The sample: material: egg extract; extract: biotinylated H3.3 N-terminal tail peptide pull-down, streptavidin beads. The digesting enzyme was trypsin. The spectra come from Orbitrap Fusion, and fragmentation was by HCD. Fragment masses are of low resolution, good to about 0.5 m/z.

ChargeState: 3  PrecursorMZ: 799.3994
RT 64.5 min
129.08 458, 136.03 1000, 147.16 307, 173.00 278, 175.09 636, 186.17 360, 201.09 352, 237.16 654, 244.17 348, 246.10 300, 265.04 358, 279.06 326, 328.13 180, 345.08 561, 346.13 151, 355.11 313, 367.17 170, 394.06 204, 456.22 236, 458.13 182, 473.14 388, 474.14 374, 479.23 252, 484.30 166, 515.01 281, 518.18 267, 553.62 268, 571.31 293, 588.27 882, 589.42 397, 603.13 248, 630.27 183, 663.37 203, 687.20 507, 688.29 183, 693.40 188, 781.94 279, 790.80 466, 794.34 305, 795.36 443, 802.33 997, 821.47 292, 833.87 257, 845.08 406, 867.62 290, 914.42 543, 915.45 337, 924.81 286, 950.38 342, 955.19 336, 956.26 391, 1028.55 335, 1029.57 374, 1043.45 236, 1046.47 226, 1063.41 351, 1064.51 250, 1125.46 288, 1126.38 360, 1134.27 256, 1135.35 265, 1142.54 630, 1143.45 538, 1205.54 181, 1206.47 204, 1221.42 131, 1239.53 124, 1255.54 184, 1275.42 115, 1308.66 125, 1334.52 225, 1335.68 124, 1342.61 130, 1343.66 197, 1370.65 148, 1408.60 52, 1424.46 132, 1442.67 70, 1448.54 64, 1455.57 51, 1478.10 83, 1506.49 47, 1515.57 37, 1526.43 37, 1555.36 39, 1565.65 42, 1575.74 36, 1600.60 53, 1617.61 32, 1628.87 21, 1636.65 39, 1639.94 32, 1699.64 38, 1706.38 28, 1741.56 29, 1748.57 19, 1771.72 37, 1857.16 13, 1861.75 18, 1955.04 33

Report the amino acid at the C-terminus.
That is arginine (R).

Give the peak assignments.
y1 +R	175.09
y2 +A	246.10
y3 +V	345.08
y3 2+	173.00
y4 +Q	473.14
y4 2+	237.16
y5 +D	588.27
y6 +V	687.20
y8 +LN	914.42
y9 +N	1028.55
y9 2+	515.01
y10 +N	1142.54
y11 +L	1255.54
y12 +S	1342.61
b2 +YD	279.06
b10 2+	571.31
y3-NH3	328.13
y4-NH3	456.22
y10-NH3	1125.46
immonium Y	136.03
y5 iso1	589.42
y6 iso1	688.29
y8 iso1	915.45
y10 iso1	1143.45

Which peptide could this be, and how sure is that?
  YDFGKETNVSLNNLNVDQVAR [99%]

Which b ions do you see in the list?
b2 and b10.

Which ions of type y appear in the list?
y1, y2, y3, y4, y5, y6, y8, y9, y10, y11 and y12.

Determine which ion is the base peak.
That's immonium Y at m/z 136.03, in other words the immonium ion of tyrosine.